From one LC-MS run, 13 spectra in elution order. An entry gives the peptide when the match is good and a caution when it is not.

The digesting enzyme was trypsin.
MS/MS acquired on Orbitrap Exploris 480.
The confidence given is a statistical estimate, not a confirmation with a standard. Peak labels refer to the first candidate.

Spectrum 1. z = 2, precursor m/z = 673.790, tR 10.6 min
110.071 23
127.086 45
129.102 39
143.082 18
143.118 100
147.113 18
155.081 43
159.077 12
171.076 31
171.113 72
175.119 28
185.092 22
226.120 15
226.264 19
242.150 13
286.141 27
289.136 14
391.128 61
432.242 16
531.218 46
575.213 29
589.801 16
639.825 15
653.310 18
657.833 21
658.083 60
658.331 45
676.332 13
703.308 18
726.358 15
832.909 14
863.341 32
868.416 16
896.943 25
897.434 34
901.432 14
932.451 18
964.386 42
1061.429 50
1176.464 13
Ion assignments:
391.128 → y(3)
575.213 → y(5)
703.308 → y(6)
863.341 → y(7)
964.386 → y(8)
1061.429 → y(9)
531.218 → y(9) 2+
1176.464 → y(10)
171.113 → b(2)
286.141 → b(3)
143.118 → a(2)
185.092 → internal PS
Interpretation: AVDPTC[Carbamidomethyl]KPSPC[Carbamidomethyl]D
Match confidence: firm
Calculated monoisotopic mass: 1345.5642 Da
Bond coverage: 7 of 11
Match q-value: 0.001

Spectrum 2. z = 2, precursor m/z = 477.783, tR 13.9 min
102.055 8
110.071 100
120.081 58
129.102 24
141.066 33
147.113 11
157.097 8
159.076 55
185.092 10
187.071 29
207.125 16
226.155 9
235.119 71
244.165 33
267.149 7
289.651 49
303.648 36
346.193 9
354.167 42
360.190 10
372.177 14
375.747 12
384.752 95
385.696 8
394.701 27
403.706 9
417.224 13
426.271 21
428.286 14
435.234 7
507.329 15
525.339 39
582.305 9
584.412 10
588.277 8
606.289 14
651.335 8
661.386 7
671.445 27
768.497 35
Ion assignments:
147.113 → y(1)
244.165 → y(2)
584.412 → y(5)
671.445 → y(6)
768.497 → y(7)
384.752 → y(7) 2+
187.071 → b(2)
129.102 → y(1)-H2O
226.155 → y(2)-H2O
375.747 → y(7)-H2O 2+
159.076 → a(2)
426.271 → internal PSLK
428.286 → internal SLKV
525.339 → internal PSLKV
102.055 → Imm-E
Interpretation: GEPSLKVPK
Match confidence: firm
Calculated monoisotopic mass: 953.5546 Da
Bond coverage: 5 of 8
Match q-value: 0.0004

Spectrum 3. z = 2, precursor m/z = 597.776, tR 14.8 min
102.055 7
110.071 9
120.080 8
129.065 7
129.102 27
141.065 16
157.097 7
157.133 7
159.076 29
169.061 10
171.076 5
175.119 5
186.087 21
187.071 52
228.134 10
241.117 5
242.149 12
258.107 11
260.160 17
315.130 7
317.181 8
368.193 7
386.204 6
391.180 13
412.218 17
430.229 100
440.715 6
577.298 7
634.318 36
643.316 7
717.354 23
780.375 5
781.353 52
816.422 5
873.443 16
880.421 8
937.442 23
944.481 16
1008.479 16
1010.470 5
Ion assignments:
175.119 → y(1)
781.353 → y(6)
391.180 → y(6) 2+
880.421 → y(7)
440.715 → y(7) 2+
937.442 → y(8)
258.107 → b(2)
315.130 → b(3)
102.055 → Imm-E
110.071 → Imm-H
Interpretation: QEGVDHPQER
Match confidence: tentative

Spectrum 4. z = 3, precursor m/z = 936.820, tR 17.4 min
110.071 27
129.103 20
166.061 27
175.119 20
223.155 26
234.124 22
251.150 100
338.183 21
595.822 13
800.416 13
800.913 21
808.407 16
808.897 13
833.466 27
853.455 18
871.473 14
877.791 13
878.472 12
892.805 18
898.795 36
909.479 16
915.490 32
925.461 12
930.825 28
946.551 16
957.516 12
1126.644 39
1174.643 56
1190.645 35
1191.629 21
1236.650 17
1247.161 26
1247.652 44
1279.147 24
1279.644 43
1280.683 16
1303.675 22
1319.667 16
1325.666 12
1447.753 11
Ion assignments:
175.119 → y(1)
833.466 → y(7)
946.551 → y(8)
1190.645 → y(10)
595.822 → y(10) 2+
1319.667 → y(11)
1447.753 → y(12)
1279.147 → y(22) 2+
898.795 → y(23) 3+
251.150 → b(2)
338.183 → b(3)
1126.644 → y(10)-CH4SO
1247.161 → y(22)-CH4SO 2+
878.472 → b(8)-H2O
800.416 → b(14)-H2O 2+
800.913 → b(14)-NH3 2+
223.155 → a(2)
930.825 → p-NH3 3+
110.071 → Imm-H
1247.652 → y(22)-CH4SO 2+ isotope
1279.644 → y(22) 2+ isotope
Interpretation: LHSMKEGIHAQQKEPM[Oxidation]IGVNQLFR as its M+1 isotope
Match confidence: fair
Lower-ranked matches: LHSMKEGIHAQQKEP[Oxidation]MIGVNQLFR as its M+1 isotope - speculative
The fragments leave the site open.

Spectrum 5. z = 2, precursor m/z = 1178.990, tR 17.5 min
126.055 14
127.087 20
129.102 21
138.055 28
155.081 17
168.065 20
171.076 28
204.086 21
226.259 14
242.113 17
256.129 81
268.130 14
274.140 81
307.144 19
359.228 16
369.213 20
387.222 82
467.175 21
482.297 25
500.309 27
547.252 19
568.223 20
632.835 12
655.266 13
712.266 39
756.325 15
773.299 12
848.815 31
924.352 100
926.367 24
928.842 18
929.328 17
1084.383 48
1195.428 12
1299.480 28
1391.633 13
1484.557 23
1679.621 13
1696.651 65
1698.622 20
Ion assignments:
307.144 → y(2)
467.175 → y(3)
568.223 → y(4)
655.266 → y(5)
712.266 → y(6)
924.352 → y(8)
1084.383 → y(9)
1299.480 → y(11)
1484.557 → y(13)
1696.651 → y(15)
848.815 → y(15) 2+
928.842 → y(16) 2+
274.140 → b(3)
387.222 → b(4)
500.309 → b(5)
129.102 → y(1)-H2O
1195.428 → y(10)-NH3
1679.621 → y(15)-NH3
256.129 → b(3)-H2O
369.213 → b(4)-H2O
482.297 → b(5)-H2O
359.228 → a(4)
Interpretation: SSVILC[Carbamidomethyl]PDGQSQC[Carbamidomethyl]PDGSTC[Carbamidomethyl]C[Carbamidomethyl]K as its M+1 isotope
Match confidence: firm
Calculated monoisotopic mass: 2354.9600 Da
Bond coverage: 13 of 20
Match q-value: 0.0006

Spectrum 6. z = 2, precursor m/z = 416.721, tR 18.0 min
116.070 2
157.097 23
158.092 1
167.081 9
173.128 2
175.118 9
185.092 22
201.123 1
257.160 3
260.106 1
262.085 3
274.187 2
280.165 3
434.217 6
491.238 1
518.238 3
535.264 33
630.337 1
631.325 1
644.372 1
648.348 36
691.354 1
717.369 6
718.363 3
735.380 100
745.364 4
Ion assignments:
175.118 → y(1)
274.187 → y(2)
434.217 → y(3)
535.264 → y(4)
648.348 → y(5)
735.380 → y(6)
185.092 → b(2)
158.092 → y(1)-NH3
257.160 → y(2)-NH3
518.238 → y(4)-NH3
630.337 → y(5)-H2O
631.325 → y(5)-NH3
717.369 → y(6)-H2O
167.081 → b(2)-H2O
280.165 → b(3)-H2O
157.097 → a(2)
173.128 → internal SI-CO
201.123 → internal SI
260.106 → internal C[Carbamidomethyl]V
262.085 → internal TC[Carbamidomethyl]
Interpretation: PSITC[Carbamidomethyl]VR
Match confidence: firm
Calculated monoisotopic mass: 831.4273 Da
Bond coverage: 6 of 6
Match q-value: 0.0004

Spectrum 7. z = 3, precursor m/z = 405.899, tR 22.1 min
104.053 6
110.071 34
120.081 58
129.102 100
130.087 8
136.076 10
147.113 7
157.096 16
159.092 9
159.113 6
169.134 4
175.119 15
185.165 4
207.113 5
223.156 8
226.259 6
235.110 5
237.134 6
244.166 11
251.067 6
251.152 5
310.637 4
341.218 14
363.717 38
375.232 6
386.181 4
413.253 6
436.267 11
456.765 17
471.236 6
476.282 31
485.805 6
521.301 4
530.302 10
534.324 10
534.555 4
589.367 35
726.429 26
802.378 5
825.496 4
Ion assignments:
175.119 → y(1)
375.232 → y(3)
476.282 → y(4)
589.367 → y(5)
726.429 → y(6)
363.717 → y(6) 2+
825.496 → y(7)
413.253 → y(7) 2+
456.765 → y(8) 2+
530.302 → y(9) 2+
157.096 → b(2)
521.301 → y(9)-H2O 2+
129.102 → a(2)
207.113 → internal FS-CO
223.156 → internal HI-CO
235.110 → internal FS
237.134 → internal VH
251.152 → internal HI
471.236 → internal FSVH
110.071 → Imm-H
120.081 → Imm-F
Interpretation: GVFSVHITSLR
Match confidence: firm
Calculated monoisotopic mass: 1214.6772 Da
Bond coverage: 8 of 10
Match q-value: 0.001

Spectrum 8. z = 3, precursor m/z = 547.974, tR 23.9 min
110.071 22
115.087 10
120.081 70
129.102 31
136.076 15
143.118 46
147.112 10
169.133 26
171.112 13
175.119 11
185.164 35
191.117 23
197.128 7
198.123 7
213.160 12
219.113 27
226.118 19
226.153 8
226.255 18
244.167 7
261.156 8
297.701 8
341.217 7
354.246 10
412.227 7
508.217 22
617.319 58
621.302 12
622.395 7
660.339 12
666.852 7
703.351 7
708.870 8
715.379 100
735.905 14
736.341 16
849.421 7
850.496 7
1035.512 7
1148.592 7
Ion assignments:
147.112 → y(1)
261.156 → y(2)
508.217 → y(4)
621.302 → y(5)
736.341 → y(6)
849.421 → y(7)
1035.512 → y(9)
1148.592 → y(10)
735.905 → y(13) 2+
171.112 → b(2)
129.102 → y(1)-H2O
143.118 → a(2)
622.395 → internal PPKLSV
Interpretation: GLPPKLSVLDLSC[Carbamidomethyl]NK as its M+1 isotope
Match confidence: firm
Calculated monoisotopic mass: 1639.8967 Da
Bond coverage: 9 of 14
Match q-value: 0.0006

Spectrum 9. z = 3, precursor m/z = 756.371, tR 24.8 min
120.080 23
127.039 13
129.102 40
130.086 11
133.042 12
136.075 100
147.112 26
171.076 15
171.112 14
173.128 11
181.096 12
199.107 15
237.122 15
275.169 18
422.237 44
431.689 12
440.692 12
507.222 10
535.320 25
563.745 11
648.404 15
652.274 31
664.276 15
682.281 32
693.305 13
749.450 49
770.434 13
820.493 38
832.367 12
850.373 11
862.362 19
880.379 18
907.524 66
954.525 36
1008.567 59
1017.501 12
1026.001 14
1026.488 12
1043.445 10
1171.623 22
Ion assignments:
147.112 → y(1)
275.169 → y(2)
422.237 → y(3)
535.320 → y(4)
648.404 → y(5)
749.450 → y(6)
820.493 → y(7)
907.524 → y(8)
1008.567 → y(9)
1171.623 → y(10)
129.102 → y(1)-H2O
130.086 → y(1)-NH3
120.080 → Imm-F
133.042 → Imm-C(cam)
136.075 → Imm-Y
Interpretation: DKC[Carbamidomethyl]GKLDPT[Phospho]YTSATLLFQK as its M+1 isotope
Match confidence: good
Calculated monoisotopic mass: 2265.0752 Da
Bond coverage: 10 of 18
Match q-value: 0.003

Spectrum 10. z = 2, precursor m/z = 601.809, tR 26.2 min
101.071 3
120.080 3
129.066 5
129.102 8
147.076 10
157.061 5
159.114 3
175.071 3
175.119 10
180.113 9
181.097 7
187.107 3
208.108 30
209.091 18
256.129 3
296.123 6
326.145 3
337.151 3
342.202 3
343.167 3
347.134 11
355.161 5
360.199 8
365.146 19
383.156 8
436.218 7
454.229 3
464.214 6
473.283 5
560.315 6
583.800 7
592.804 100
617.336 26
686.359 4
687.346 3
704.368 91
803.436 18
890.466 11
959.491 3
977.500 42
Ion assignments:
175.119 → y(1)
360.199 → y(3)
473.283 → y(4)
560.315 → y(5)
617.336 → y(6)
704.368 → y(7)
803.436 → y(8)
890.466 → y(9)
977.500 → y(10)
686.359 → y(7)-H2O
687.346 → y(7)-NH3
959.491 → y(10)-H2O
208.108 → b(2)-H2O
209.091 → b(2)-NH3
296.123 → b(3)-NH3
383.156 → b(4)-NH3
101.071 → a(1)
592.804 → p-H2O 2+
147.076 → internal SS-CO
157.061 → internal SS-H2O
159.114 → internal SV-CO
175.071 → internal SS
187.107 → internal SV
Interpretation: QPSSVSGSLGQR
Match confidence: firm
Calculated monoisotopic mass: 1201.6051 Da
Bond coverage: 9 of 11
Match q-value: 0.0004

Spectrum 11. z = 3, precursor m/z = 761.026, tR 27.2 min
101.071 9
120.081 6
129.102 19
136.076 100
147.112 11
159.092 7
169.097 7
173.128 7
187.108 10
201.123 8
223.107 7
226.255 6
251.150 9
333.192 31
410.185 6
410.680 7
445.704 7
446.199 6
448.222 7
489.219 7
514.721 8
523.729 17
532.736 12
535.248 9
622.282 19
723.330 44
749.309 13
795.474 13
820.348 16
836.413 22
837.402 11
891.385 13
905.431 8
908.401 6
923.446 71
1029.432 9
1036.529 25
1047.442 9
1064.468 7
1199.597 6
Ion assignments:
147.112 → y(1)
333.192 → y(2)
448.222 → y(3)
535.248 → y(4)
622.282 → y(5)
723.330 → y(6)
836.413 → y(7)
923.446 → y(8)
1036.529 → y(9)
1199.597 → y(10)
908.401 → b(8)
129.102 → y(1)-H2O
905.431 → y(8)-H2O
749.309 → b(6)-NH3
820.348 → b(7)-NH3
410.185 → b(7)-H2O 2+
410.680 → b(7)-NH3 2+
891.385 → b(8)-NH3
445.704 → b(8)-H2O 2+
446.199 → b(8)-NH3 2+
489.219 → b(9)-H2O 2+
1064.468 → b(10)-H2O
532.736 → b(10)-H2O 2+
101.071 → a(1)
173.128 → internal LS-CO
201.123 → internal LS
136.076 → Imm-Y
159.092 → Imm-W
Interpretation: QSNSK[Carboxymethyl]YAASSYLSLTSSDWK
Match confidence: fair

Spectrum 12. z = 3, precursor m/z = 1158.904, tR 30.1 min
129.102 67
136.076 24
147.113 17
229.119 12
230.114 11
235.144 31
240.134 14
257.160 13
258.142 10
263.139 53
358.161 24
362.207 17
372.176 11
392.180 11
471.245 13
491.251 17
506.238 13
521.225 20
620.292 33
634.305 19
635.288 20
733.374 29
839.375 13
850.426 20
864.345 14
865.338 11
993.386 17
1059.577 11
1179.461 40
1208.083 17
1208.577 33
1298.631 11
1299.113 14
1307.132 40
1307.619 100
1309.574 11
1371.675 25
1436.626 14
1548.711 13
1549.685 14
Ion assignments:
147.113 → y(1)
506.238 → y(4)
635.288 → y(5)
864.345 → y(7)
993.386 → y(8)
1179.461 → y(9)
1436.626 → y(11)
1549.685 → y(12)
1208.577 → y(20) 2+
1307.619 → y(22) 2+
1371.675 → y(23) 2+
263.139 → b(2)
362.207 → b(3)
491.251 → b(4)
620.292 → b(5)
733.374 → b(6)
1059.577 → b(9)
850.426 → b(15) 2+
129.102 → y(1)-H2O
257.160 → y(2)-H2O
258.142 → y(2)-NH3
1298.631 → y(22)-H2O 2+
1299.113 → y(22)-NH3 2+
1548.711 → y(26)-NH3 2+
471.245 → b(8)-NH3 2+
235.144 → a(2)
229.119 → internal VE
358.161 → internal VEE
372.176 → internal EEL
392.180 → internal YVE
521.225 → internal YVEE
136.076 → Imm-Y
Interpretation: VYVEELKPTPEGDLEILLQ[Deamidated]KWENDEC[Carbamidomethyl]AQK
Match confidence: good
Calculated monoisotopic mass: 3473.6912 Da
Bond coverage: 16 of 28
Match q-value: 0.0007

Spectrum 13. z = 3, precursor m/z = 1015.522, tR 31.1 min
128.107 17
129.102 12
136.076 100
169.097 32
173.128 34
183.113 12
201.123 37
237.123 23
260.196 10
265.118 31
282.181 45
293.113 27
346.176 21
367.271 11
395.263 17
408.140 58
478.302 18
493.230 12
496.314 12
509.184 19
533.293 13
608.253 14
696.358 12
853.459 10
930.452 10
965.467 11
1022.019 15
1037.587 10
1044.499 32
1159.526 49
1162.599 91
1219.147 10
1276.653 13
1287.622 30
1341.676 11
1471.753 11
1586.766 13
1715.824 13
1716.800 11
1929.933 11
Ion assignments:
260.196 → y(2)
533.293 → y(5)
696.358 → y(6)
930.452 → y(8)
1044.499 → y(9)
1159.526 → y(10)
1287.622 → y(11)
1471.753 → y(13)
1586.766 → y(14)
1715.824 → y(15)
1929.933 → y(17)
965.467 → y(17) 2+
1022.019 → y(18) 2+
1162.599 → y(21) 2+
1219.147 → y(22) 2+
1276.653 → y(23) 2+
201.123 → b(2)
493.230 → b(4)
608.253 → b(5)
129.102 → y(1)-H2O
183.113 → b(2)-H2O
346.176 → b(3)-H2O
173.128 → a(2)
169.097 → internal PA
237.123 → internal TY-CO
265.118 → internal TY
282.181 → internal LPA
293.113 → internal YE
395.263 → internal LPAI
408.140 → internal YED
496.314 → internal PAIIT
509.184 → internal TYED
136.076 → Imm-Y
Interpretation: VTYEDLPAIITIEDAIKN[Deamidated]NSFYGSELK
Match confidence: good
Calculated monoisotopic mass: 3043.5278 Da
Bond coverage: 16 of 26
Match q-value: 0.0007